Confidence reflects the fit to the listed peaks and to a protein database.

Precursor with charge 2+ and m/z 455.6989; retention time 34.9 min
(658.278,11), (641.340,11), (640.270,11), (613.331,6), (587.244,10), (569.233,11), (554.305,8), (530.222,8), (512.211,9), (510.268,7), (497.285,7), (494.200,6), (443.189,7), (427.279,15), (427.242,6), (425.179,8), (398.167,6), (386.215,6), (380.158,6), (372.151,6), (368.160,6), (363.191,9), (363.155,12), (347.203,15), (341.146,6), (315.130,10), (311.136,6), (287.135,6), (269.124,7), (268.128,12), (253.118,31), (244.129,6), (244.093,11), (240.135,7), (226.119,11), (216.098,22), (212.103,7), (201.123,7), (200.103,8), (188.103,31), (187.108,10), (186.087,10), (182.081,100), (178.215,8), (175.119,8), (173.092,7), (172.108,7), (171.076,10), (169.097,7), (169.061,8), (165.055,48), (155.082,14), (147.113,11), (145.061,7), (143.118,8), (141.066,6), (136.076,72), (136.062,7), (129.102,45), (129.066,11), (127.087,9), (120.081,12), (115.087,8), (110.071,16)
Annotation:
- y1 +Y, 182.081
- y2 +A, 253.118
- b2 +SQ, 216.098
- b3 +A, 287.135
- b6 +GAD, 530.222
- b7 +G, 587.244
- b8 +A, 658.278
- b3-H2O, 269.124
- b5-NH3, 398.167
- b6-H2O, 512.211
- b7-H2O, 569.233
- b8-H2O, 640.270
- a2, 188.103
- int(AGA), 200.103
- int(GAD), 244.093
- int(AGAD), 315.130
- immonium Y, 136.076
Suggested sequence: SQAGADGAAY (0.99)
Chemical formula: C37H55N11O16 | Precursor mass error: +0.5 ppm | From protein: Transcription factor GATA-4 (GATA4, P43694) | Protein's organism: Homo sapiens | Measured neutral mass: 909.383 Da | Order taken from the database: S1-Q2, G4-D6

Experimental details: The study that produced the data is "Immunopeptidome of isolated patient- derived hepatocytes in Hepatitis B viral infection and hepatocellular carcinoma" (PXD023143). Source species: Homo sapiens. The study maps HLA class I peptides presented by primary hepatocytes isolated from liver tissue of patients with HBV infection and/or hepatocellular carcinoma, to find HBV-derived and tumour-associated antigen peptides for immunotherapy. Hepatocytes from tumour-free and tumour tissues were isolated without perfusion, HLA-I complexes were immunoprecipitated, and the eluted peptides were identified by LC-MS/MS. Experimental condition: extract: HLA-I bound peptides (immunoprecipitation). Which protease was used? None; the peptides were measured undigested. How were the spectra acquired? On Orbitrap Fusion Lumos, using HCD.